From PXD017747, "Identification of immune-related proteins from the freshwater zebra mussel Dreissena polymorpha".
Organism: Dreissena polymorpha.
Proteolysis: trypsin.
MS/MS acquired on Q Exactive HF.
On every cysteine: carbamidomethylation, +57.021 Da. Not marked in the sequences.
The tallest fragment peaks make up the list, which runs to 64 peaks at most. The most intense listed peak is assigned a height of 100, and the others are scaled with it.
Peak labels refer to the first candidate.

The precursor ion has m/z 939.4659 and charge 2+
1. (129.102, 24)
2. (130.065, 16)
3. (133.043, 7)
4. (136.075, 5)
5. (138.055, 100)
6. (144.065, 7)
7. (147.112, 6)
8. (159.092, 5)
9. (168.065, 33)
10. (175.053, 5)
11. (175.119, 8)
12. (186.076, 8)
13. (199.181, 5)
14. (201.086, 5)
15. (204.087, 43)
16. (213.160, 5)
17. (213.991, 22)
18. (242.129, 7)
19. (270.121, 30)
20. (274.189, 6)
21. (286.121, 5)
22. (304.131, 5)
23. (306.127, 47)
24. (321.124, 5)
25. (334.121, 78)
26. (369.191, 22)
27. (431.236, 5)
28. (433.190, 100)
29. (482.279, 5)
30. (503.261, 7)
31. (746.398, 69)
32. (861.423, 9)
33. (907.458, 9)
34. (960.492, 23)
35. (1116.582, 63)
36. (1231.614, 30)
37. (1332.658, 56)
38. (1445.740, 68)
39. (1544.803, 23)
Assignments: {"129.102": "y1-H2O", "133.043": "Imm-C(cam)", "147.112": "y1", "159.092": "Imm-W", "213.160": "VL internal", "270.121": "b2-CH4SO", "306.127": "a2", "334.121": "b2", "369.191": "b3-CH4SO", "433.190": "b3", "482.279": "b4-CH4SO", "503.261": "y4", "746.398": "y6", "861.423": "y7", "960.492": "y8", "1116.582": "y10", "1231.614": "y11", "1332.658": "y12", "1445.740": "y13", "1544.803": "y14"}
Possible identities: {"M[Oxidation]WVLTN[Deamidated]GVVDSRPCVK": 0.99}
Chemical formula: C81H132N22O25S2; Calculated monoisotopic mass: 1876.9175 Da; Explained intensity: 69%; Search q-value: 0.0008